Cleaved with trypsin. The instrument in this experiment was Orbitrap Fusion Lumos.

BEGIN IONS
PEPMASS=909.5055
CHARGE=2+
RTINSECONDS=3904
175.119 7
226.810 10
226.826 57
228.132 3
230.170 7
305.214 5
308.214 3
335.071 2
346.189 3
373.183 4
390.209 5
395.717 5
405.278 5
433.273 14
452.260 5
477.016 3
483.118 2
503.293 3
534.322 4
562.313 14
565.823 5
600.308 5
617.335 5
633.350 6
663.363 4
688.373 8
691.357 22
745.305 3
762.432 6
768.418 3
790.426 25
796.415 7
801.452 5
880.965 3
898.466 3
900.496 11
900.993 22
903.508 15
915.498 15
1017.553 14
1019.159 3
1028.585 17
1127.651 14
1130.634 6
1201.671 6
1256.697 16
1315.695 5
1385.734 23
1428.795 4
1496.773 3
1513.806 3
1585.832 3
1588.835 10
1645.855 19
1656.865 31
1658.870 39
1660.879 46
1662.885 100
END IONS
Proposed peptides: {"(tmtpro)-QEEVINIANIQSR": 0.99}
Mods: a TMTpro tag on the N-terminus | Molecular formula: C71[13C]7H133N21[15N]2O26 | Explained intensity: 45% | Stretches of unproven order: Q11-S12
Peak identities:
* 175.119 = y1+
* 390.209 = y3+
* 503.293 = y4+
* 617.335 = y5+
* 688.373 = y6+
* 801.452 = y7+
* 915.498 = y8+
* 1028.585 = y9+
* 1127.651 = y10+
* 1256.697 = y11+
* 1385.734 = y12+
* 433.273 = b1+
* 562.313 = b2+
* 691.357 = b3+
* 790.426 = b4+
* 903.508 = b5+
* 1017.553 = b6+
* 1130.634 = b7+
* 1201.671 = b8+
* 1428.795 = b10+
* 373.183 = y3-NH3+
* 600.308 = y5-NH3+
* 898.466 = y8-NH3+
* 405.278 = a1+
* 534.322 = a2+
* 663.363 = a3+
* 762.432 = a4+
* 900.496 = precursor-H2O++
* 900.993 = precursor-NH3++
* 228.132 = int(IN)
* 305.214 = tag ion